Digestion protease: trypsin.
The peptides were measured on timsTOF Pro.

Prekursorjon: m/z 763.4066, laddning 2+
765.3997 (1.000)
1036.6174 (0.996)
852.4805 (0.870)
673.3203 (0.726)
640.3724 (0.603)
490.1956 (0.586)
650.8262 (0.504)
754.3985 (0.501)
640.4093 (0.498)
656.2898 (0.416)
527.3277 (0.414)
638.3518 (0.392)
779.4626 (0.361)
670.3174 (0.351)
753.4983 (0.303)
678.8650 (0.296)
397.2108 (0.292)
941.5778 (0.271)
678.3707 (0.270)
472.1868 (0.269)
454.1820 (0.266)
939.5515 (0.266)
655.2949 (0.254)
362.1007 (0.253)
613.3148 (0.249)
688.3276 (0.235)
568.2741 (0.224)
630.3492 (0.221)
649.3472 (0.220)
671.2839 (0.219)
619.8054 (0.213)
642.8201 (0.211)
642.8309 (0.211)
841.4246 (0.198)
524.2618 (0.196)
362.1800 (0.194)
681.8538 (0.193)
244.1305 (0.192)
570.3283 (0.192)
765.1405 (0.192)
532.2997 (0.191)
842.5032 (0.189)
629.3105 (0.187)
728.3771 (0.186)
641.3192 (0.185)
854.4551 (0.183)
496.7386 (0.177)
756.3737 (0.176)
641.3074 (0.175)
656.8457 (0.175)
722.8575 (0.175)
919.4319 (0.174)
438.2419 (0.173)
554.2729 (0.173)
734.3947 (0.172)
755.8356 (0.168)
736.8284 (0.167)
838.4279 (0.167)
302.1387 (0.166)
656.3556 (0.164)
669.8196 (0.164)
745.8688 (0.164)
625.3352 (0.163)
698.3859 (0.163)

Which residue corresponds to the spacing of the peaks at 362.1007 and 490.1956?
The distance between the peaks is 128.0949, which fits the residue mass of lysine (K), 128.0950.

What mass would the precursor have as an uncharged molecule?
1524.799 Da. Working: subtract the proton mass 1.00728 from the m/z, then multiply by 2.

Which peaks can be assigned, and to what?
| m/z | ion |
|---|---|
| 362.1007 | b3 |
| 472.1868 | b4-H2O |
| 490.1956 | b4 |
| 527.3277 | y5 |
| 619.8054 | b12^2 |
| 640.3724 | y12^2 |
| 640.4093 | y6 |
| 753.4983 | y7 |
| 754.3985 | parent-H2O^2 |
| 939.5515 | y9 |
| 1036.6174 | y10 |

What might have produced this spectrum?
MDDKPGELIPAALR
Assignment confidence: confident

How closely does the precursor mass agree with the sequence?
With a calculated m/z of 763.4058, the error comes to +1.1 ppm.

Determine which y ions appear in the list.
y5, y6, y7, y9, y10 and y12.

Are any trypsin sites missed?
No missed cleavages.